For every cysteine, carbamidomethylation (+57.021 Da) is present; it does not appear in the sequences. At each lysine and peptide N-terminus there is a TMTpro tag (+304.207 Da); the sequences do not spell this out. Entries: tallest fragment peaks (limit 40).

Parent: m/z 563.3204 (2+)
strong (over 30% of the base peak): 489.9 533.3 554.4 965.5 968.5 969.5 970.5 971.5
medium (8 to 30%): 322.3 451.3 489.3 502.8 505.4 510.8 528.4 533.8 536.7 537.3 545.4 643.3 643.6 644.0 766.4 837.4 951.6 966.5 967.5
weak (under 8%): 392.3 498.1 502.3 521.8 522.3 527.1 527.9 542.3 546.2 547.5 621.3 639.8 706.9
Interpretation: SLGGFANR
ID confidence: high
Mods: only the fixed ones; Calculated monoisotopic mass: 1124.6263 Da; Precursor error: -0.0 ppm; Bonds covered: 5 of 7; Source protein: UDP-glucose:sterol glucosyltransferase (KY5_7801, A0A291QM89); Protein positions: 142-149; Protein's organism: Streptomyces formicae
Annotated peaks:
y6	621.3
b1	392.3
b2	505.4
b5	766.4
b6	837.4
b7	951.6
precursor-H2O^2+	554.4

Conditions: This one is from Streptomyces formicae. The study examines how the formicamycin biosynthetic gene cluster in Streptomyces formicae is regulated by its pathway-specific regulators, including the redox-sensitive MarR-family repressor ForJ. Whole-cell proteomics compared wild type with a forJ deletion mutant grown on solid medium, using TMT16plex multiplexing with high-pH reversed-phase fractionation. Recorded for this sample: material: whole-cell biomass; medium: SFM agar; time: 5 days growth. Proteins were subjected to digestion with trypsin. MS instrument: Orbitrap Eclipse | fragmentation: CID. MS2 resolution: low (0.5 m/z tolerance).